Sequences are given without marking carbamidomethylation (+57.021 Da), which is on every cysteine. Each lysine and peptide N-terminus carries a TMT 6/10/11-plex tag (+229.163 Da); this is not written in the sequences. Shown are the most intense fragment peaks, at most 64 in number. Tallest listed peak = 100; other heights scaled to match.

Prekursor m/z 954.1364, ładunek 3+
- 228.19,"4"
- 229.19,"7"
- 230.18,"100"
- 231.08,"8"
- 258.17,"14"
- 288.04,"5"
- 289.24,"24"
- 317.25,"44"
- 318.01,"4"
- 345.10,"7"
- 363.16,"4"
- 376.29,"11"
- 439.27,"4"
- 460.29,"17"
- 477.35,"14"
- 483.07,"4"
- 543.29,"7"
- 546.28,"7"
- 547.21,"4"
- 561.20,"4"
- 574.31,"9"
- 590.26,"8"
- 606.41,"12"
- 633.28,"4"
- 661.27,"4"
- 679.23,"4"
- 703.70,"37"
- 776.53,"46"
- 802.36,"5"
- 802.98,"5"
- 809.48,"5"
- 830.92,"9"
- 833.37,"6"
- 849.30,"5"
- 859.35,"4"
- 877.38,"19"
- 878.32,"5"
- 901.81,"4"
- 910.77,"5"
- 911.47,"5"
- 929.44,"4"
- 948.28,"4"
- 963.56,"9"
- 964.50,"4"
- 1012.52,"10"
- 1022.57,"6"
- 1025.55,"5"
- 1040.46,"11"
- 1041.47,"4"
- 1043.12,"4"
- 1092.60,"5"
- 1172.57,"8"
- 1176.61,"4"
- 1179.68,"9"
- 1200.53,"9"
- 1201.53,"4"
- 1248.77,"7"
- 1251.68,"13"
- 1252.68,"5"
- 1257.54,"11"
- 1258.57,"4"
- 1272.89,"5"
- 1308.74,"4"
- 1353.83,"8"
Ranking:
  SPCSDTYCGPTPESEKETK: 99%
Modified residues: only the fixed ones
Chemical formula: C112[13C]12H197N26[15N]3O43S2
Theoretical neutral mass: 2859.3875 Da
Intensity explained: 54%
From protein: Carboxypeptidase B (Cpb1, B2RS76)
Protein positions: 264-282
Species: Mus musculus
Matched peaks: b5 or b12²⁺ = 776.53, b1 = 317.25, y8²⁺ = 703.70, a1 = 289.24, b6 = 877.38, y2-NH3 = 460.29, y2 = 477.35, y3 = 606.41, y1 = 376.29, b9 = 1257.54, b7 = 1040.46, a7 = 1012.52, y6 = 1179.68, b3 = 574.31, y11²⁺ = 830.92, b8 = 1200.53, y4 = 963.56, a3 = 546.28, b6 M+1 = 878.32, y5 = 1092.60, b4 = 661.27, b8 M+1 = 1201.53, b7 M+1 = 1041.47, b6-H2O = 859.35, b9 M+1 = 1258.57, y4 M+1 = 964.50, y7 = 1308.74, y14²⁺ = 1043.12

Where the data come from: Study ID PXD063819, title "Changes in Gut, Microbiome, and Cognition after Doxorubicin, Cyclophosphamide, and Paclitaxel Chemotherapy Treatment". Sample origin: Mus musculus. Proteins were proteolysed with trypsin. Acquisition was done on Orbitrap Eclipse. The fragment scans are low resolution (about ±0.5 m/z).